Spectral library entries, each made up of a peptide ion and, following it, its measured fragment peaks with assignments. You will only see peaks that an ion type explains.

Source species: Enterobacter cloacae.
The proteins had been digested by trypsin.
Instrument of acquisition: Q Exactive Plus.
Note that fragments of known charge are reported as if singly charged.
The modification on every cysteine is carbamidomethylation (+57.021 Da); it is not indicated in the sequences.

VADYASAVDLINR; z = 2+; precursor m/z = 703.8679
136.076 36 imm. Y
143.118 28 a2+
171.113 32 b2+
175.120 27 y1+
200.140 8 int. IN-CO
228.135 15 int. IN
251.103 18 int. DY-CO
279.098 8 int. DY
286.140 48 b3+
350.135 20 int. ADY
515.334 27 y4+
630.359 32 y5+
729.428 35 y6+
800.464 35 y7+
887.496 100 y8+
941.509 15 y9-NH3+
958.534 75 y9+
1121.600 26 y10+
1236.623 34 y11+
Probability correct: 99%

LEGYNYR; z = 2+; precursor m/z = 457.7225
84.045 8 imm. E-H2O
86.097 100 imm. L/I
87.056 3 imm. N
102.056 11 imm. E
112.088 3 imm. R-NH3
136.076 10 imm. Y
158.093 5 y1-NH3+
175.119 17 y1+
215.140 39 a2+
243.134 11 b2+
300.159 2 b3+
321.157 3 y2-NH3+
335.138 2 int. GYN
338.184 3 y2+
435.203 4 y3-NH3+
452.227 5 y3+
615.290 3 y4+
655.288 2 y5-NH3+
672.312 72 y5+
783.343 6 y6-H2O+
801.355 32 y6+
Probability correct: 99%

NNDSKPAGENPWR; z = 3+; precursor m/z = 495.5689
158.093 9 y1-NH3+
159.092 22 imm. W
175.119 61 y1+
212.067 13 b2-NH3+
226.120 12 int. PAG
229.630 20 y3++
361.200 8 y2+
458.253 63 y3+
463.730 16 y8++
572.295 28 y4+
758.356 12 y6+
926.454 100 y8+
Probability correct: 99%

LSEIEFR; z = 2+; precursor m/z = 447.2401
84.045 2 imm. E-H2O
86.097 100 imm. L/I
102.056 8 imm. E
120.081 3 imm. F
158.093 3 y1-NH3+
173.129 20 a2+
175.119 9 y1+
183.114 6 b2-H2O+
189.087 2 int. SE-CO
199.072 2 int. SE-H2O
201.124 11 b2+
215.140 2 int. EI-CO
217.082 3 int. SE
225.125 1 int. EI-H2O
243.135 2 int. EI
305.160 4 y2-NH3+
312.157 5 b3-H2O+
322.188 24 y2+
330.166 3 b3+
433.219 2 y3-H2O+
451.230 13 y3+
459.211 1 int. SEIE
564.316 23 y4+
675.342 6 y5-H2O+
693.358 36 y5+
762.375 5 y6-H2O+
780.390 57 y6+
Probability correct: 99%